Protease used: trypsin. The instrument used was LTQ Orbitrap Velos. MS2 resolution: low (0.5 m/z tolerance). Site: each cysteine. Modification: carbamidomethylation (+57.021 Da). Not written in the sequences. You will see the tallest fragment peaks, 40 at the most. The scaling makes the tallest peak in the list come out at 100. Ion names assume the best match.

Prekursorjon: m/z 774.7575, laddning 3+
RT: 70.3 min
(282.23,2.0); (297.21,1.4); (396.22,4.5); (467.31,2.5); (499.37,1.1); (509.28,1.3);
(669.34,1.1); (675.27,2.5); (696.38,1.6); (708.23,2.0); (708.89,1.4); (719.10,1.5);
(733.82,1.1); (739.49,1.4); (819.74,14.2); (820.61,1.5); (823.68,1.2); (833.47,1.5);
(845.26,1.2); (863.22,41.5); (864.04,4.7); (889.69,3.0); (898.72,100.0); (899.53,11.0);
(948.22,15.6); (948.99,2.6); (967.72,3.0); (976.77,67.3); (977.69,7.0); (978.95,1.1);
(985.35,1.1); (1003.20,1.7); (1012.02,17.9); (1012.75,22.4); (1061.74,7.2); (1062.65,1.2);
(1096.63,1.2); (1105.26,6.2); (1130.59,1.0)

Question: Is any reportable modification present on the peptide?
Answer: None.

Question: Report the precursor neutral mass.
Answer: A neutral mass of 2321.251 Da follows from (m/z − 1.00728) × 3.

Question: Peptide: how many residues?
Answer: Length: 23 residues.

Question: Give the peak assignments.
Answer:
467.31 y8++
819.74 y15++
863.22 y16++ +S
898.72 y17++ +A
948.22 y18++ +V
976.77 y19++ +G
1012.02 y20++ +A
675.27 y20+++
1061.74 y21++ +V
1105.26 y22++ +S
889.69 y17-H2O++
282.23 b3-H2O

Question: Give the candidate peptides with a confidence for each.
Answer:
- ISVAGVASSNVGYLAHAIHQVTK (99%)

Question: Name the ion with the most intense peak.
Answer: That peak, m/z 898.72, is y17++: the last 17 residues (ASSNVGYLAHAIHQVTK), charge 2+.

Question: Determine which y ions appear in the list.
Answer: y8, y15, y16, y17, y18, y19, y20, y21 and y22.

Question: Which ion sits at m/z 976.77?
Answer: The ion y19++ accounts for m/z 976.77: the last 19 residues (GVASSNVGYLAHAIHQVTK), charge 2+.

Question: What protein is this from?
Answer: Aspartate aminotransferase, mitochondrial (GOT2, P00508), residues 401 to 423.